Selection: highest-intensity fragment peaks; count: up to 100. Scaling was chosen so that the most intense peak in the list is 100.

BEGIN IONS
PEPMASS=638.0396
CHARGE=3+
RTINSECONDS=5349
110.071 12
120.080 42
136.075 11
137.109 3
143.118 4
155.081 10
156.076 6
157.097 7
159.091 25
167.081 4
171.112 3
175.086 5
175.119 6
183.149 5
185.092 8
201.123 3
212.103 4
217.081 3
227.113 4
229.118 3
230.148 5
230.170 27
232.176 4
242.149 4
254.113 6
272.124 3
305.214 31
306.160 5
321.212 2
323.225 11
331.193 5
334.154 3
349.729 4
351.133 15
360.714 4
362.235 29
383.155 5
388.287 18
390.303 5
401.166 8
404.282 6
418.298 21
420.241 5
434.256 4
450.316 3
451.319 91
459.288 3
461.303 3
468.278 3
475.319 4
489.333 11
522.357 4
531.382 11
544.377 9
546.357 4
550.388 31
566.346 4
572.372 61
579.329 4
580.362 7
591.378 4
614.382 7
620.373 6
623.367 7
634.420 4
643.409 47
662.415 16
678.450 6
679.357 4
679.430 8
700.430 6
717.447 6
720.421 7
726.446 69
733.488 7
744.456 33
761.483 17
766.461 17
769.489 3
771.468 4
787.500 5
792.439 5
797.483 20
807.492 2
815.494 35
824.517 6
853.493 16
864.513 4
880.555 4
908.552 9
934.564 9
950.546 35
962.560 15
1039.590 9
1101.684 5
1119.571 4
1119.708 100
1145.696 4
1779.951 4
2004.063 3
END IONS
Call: (tmtpro)-GPLATAFPSSEVK(tmtpro)
ID confidence: 0.99
Modified residues: a TMTpro tag on the N-terminus and a TMTpro tag on K13; Formula: C75[13C]14H144N16[15N]4O25; Share of listed intensity explained: 53%; Bonds covered: 12 of 12; Protein: Centromere/kinetochore protein zw10 homolog (Zw10, O54692); Protein's organism: Mus musculus; Measured neutral mass: 1911.097 Da
Peak assignments:
ion	m/z
y1	451.319
y2	550.388
y3	679.430
y4	766.461
y5	853.493
y6	950.546
b1	362.235
b2	459.288
b3	572.372
b4	643.409
b5	744.456
b6	815.494
b7	962.560
b5-H2O	726.446
b6-H2O	797.483
a3	544.377
a6	787.500
a7	934.564
int. PS-CO	157.097
int. PS-H2O	167.081
int. PS	185.092
int. EV-CO	201.123
int. SE	217.081
int. EV	229.118
int. PSS-H2O	254.113
int. PSS	272.124
int. PSSE	401.166
F immonium	120.080
cleaved tag	305.214

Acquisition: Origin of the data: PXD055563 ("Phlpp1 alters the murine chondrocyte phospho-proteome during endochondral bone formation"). Taxon: Mus musculus. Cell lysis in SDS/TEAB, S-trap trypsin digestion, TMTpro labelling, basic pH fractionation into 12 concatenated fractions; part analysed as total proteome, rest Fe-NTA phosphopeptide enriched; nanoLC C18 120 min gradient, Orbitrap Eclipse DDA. Recorded for this sample: material: chondrocytes; extract: total protein (unenriched); fraction: 12. Cleaved with trypsin.